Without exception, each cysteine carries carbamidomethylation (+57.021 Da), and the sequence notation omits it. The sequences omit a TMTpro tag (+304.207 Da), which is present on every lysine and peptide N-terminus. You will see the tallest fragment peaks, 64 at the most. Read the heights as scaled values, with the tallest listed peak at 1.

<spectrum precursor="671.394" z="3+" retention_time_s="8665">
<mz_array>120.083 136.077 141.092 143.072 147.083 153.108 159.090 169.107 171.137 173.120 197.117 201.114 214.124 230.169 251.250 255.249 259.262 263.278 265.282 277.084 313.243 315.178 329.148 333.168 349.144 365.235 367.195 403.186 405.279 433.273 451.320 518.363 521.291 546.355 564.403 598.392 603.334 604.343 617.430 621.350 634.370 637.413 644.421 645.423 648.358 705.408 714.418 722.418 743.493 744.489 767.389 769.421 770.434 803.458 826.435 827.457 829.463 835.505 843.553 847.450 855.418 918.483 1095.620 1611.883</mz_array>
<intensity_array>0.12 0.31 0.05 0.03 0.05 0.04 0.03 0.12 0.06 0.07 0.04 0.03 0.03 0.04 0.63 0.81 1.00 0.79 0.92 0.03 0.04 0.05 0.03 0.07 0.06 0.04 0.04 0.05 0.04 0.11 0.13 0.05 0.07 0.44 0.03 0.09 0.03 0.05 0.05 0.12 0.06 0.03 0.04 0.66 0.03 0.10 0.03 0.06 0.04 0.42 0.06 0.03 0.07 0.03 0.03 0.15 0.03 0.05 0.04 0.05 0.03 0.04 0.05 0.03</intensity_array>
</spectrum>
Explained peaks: y1 +K 451.320, y2 +F 598.392, y4 +GD 770.434, y5 +G 827.457, b2 +GA 433.273, b3 +L 546.355, b4 +V 645.423, b5 +V 744.489, b6 +V 843.553, a2 405.279, a3 518.363, a4 617.430, imm. F 120.083
Candidates, best first: {"GALVVVNDLGGDFK": 0.99}
Elemental formula: C79[13C]14H152N18[15N]4O26
Share of listed intensity explained: 27%
Bond coverage: 9 of 13
Precursor neutral mass: 2011.160 Da
Order taken from the database: G1-A2, N7-L9, G11-D12

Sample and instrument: Species of origin: Cricetulus griseus. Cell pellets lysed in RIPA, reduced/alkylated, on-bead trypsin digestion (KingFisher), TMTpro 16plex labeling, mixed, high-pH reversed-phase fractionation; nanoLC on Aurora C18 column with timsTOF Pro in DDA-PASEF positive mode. Proteolysis: trypsin. The mass spectrometer used for acquisition was timsTOF Pro.